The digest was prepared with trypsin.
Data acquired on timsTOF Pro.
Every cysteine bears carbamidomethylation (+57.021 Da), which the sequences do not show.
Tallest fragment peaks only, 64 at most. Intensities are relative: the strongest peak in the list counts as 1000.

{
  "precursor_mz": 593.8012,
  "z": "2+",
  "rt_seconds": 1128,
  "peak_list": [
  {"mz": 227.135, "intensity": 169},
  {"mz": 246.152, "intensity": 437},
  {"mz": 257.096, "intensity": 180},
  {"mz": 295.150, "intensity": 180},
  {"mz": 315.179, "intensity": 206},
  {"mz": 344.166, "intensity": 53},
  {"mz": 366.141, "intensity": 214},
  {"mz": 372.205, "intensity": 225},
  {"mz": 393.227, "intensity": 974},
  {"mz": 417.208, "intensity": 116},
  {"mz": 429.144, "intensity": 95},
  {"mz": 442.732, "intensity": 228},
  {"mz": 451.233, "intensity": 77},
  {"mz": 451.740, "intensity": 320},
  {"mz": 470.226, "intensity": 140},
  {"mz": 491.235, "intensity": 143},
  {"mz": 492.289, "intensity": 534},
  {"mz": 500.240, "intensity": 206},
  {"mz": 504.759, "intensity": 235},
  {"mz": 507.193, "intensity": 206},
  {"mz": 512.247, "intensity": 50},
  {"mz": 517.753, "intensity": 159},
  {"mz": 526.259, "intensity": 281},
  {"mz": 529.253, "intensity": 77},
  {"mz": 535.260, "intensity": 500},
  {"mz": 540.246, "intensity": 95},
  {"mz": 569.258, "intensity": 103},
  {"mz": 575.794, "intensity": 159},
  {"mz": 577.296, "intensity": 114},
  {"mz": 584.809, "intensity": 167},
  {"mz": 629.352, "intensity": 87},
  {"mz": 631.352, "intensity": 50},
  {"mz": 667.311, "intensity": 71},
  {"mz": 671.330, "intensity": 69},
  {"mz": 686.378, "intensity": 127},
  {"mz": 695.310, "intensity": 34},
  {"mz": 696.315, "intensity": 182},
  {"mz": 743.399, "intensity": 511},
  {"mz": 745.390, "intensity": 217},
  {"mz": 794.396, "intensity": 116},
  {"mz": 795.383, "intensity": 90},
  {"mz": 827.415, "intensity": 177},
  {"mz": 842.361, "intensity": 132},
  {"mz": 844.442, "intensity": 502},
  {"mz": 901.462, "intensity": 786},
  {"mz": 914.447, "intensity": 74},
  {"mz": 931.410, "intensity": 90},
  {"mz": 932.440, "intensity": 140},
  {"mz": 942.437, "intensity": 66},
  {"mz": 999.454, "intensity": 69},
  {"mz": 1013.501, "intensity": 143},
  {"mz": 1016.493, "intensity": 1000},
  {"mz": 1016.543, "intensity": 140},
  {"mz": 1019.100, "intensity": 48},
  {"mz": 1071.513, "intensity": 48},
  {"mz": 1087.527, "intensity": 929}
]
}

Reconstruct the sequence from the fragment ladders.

At charge 2+, a precursor m/z of 593.8012 gives a neutral mass of 1185.588 Da.

The y series goes from the C-terminus, and its starting value is water plus a proton (19.018):
y2 246.152: +227.134 = perhaps A + R, or L/I + N, or Q + V (order unknown)
y3 393.227: +147.075 = F
y4 492.289: +99.062 = V
y5 629.352: +137.063 = H
y6 686.378: +57.026 = G
y7 743.399: +57.021 = G
y8 844.442: +101.043 = T
y9 901.462: +57.020 = G
y10 1016.493: +115.031 = D
y11 1087.527: +71.034 = A
What remains between the final y ion and the whole peptide (MH+)? 99.07 = V

So far the sequence reads VADGTGGHVF[227.134], with masses in place of the unread parts.

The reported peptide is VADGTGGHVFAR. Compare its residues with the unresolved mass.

Gap 227.134 -> AR (227.138)
Its calculated mass is 1185.589 Da, and the precursor gives 1185.588.

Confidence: secure
What each peak is: 246.152 -> y2, 372.205 -> y7++, 393.227 -> y3, 451.233 -> y9++, 492.289 -> y4, 500.240 -> y10-NH3++, 535.260 -> y11-H2O++, 540.246 -> b7-H2O, 629.352 -> y5, 667.311 -> a8, 686.378 -> y6, 695.310 -> b8, 743.399 -> y7, 827.415 -> y8-NH3, 844.442 -> y8, 901.462 -> y9, 999.454 -> y10-NH3, 1016.493 -> y10, 1087.527 -> y11